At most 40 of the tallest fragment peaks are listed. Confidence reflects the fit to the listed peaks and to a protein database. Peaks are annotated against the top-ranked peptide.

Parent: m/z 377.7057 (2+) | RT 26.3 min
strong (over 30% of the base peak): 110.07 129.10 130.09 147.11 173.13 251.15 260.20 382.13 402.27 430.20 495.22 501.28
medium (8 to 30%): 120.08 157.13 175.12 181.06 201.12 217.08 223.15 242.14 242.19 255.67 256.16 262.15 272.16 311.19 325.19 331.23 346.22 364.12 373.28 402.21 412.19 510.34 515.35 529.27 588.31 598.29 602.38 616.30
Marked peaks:
m/z 129.10: y1-H2O
m/z 130.09: y1-NH3
m/z 147.11: y1
m/z 325.19: b4
m/z 501.28: y5
Ranked matches: {"VPGAGEPK": "probable, 90%"}
Molecular formula: C33H55N9O11
Calculated mass: 753.4021 Da
Mass error: -7.0 ppm
Bonds covered: 3 of 7
Protein: Cathepsin F (CTSF, Q9UBX1)
Protein positions: 131-138
Organism: Homo sapiens
Observed mass: 753.397 Da
Apparently also in the isolation window: ERSGVSLAALK (3+, m/z 377.55): y2 260.20, y3 331.23, y4 402.27, b4 430.20, y5 515.35, b5 529.27, y6 602.38, b6 616.30

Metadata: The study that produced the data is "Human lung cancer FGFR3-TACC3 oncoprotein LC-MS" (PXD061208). Taxon: Homo sapiens. Proteolysis was carried out with trypsin. For these measurements the instrument was Orbitrap Exploris 480 and fragmentation was done by HCD.